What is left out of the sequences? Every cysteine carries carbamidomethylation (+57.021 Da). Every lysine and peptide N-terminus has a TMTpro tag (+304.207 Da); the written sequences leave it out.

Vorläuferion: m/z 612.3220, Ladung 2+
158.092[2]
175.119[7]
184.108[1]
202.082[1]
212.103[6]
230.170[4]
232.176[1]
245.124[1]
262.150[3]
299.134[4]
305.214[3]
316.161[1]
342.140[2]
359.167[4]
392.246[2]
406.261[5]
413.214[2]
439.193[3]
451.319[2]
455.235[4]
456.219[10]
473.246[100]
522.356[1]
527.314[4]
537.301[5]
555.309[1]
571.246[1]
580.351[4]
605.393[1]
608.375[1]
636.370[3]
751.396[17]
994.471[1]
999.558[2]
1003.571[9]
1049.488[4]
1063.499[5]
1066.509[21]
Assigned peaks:
* 158.092 = y1-NH3
* 175.119 = y1
* 184.108 = internal PN-CO
* 202.082 = internal NS
* 212.103 = internal PN
* 245.124 = y2-NH3
* 262.150 = y2
* 299.134 = internal PNS
* 305.214 = tag ion
* 359.167 = y3-NH3
* 406.261 = b1
* 455.235 = y4-H2O
* 456.219 = y4-NH3
* 473.246 = y4
* 537.301 = b2
* 571.246 = y5-NH3
* 608.375 = a3
* 636.370 = b3
* 751.396 = b4
Interpretation: TMVDPNSR
Probability correct: 99%
Lower-ranked matches: -
Calculated mass: 1222.6301 Da; Precursor mass error: -0.5 ppm; Backbone bonds with an ion: 6 of 7; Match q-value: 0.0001; Protein: Alpha-parvin (Parva, Q9EPC1); Protein's organism: Mus musculus; Order not shown by the fragments: P5-N6

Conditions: Organism(s): Mus musculus. The digesting enzyme was trypsin. Instrument of acquisition: Orbitrap Fusion Lumos.